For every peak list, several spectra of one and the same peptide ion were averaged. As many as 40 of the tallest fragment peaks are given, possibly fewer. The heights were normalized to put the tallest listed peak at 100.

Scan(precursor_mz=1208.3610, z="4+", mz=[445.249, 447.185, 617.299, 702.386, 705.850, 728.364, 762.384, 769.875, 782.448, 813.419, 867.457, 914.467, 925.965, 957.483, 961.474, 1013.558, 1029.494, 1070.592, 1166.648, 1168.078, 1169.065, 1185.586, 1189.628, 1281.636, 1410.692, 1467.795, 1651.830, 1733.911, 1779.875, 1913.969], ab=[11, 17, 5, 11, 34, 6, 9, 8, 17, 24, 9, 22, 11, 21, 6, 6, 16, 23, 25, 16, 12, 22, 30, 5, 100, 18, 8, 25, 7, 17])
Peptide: DNVLLARPDASEQELQAALDN(deam)AWVSEFLPLLPQGVDTPVGDQAAR (0.90)
Modifications: deamidation on N21 | Protein: Glutathione/L-cysteine transport system ATP-binding/permease protein CydD (cydD, P29018) | Protein's organism: Escherichia coli
Ion assignments: y4 445.249, y6 617.299, y14 2+ 705.850, y15 2+ 762.384, b14 2+ 769.875, b7 782.448, y8 813.419, y17 2+ 867.457, y9 914.467, b17 2+ 925.965, b18 2+ 961.474, y10 1029.494, y12 1185.586, b12 1281.636, y14 1410.692, b15 1651.830, y17 1733.911, b16 1779.875

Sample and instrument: Sample source (organism): Escherichia coli. Fragmentation type: HCD.